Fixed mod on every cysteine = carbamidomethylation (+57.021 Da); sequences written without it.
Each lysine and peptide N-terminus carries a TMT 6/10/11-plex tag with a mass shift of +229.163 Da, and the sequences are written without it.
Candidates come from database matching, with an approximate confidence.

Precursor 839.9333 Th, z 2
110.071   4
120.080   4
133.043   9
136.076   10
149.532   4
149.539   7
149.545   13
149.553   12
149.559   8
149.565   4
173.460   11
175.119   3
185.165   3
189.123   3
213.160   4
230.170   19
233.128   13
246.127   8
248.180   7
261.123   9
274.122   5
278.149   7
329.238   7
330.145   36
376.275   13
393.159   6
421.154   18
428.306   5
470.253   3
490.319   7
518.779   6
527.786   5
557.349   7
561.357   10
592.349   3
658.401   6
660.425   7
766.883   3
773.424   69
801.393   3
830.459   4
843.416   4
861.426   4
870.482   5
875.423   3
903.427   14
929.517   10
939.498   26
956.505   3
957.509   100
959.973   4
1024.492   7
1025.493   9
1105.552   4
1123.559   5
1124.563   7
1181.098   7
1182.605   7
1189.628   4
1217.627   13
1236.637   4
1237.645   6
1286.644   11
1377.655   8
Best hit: VVETDPSPYCIVA
Probability: 99%
Mods: only the fixed ones
Formula: C72[13C]4H120N15[15N]O24S
Precursor error: +2.0 ppm
Intensity explained: 49%
From protein: Transitional endoplasmic reticulum ATPase (VCP, P55072)
Cleavage: one end was not made by the enzyme
Matched peaks: 133.04 C(cam) immonium, 136.08 Y immonium, 189.12 y_2, 230.17 whole tag, 329.24 b_1, 421.15 internal-PYC, 428.31 b_2, 557.35 b_3, 658.40 b_4, 773.42 b_5, 870.48 b_6, 929.52 a_7, 939.50 b_7-H2O, 957.51 b_7, 1189.63 a_9, 1217.63 b_9, 1377.66 b_10

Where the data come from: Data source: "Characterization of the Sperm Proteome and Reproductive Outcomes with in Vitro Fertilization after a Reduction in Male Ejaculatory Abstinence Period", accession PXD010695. The sample comes from Homo sapiens. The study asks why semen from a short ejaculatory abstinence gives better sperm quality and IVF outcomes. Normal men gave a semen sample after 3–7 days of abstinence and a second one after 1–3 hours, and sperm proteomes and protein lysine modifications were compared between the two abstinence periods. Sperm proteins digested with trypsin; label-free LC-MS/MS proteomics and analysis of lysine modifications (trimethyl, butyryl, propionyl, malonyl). Conditions of this sample: material: sperm from semen; clinical group: normal. Digested with trypsin. The instrument was Orbitrap Fusion, and the fragmentation method was HCD.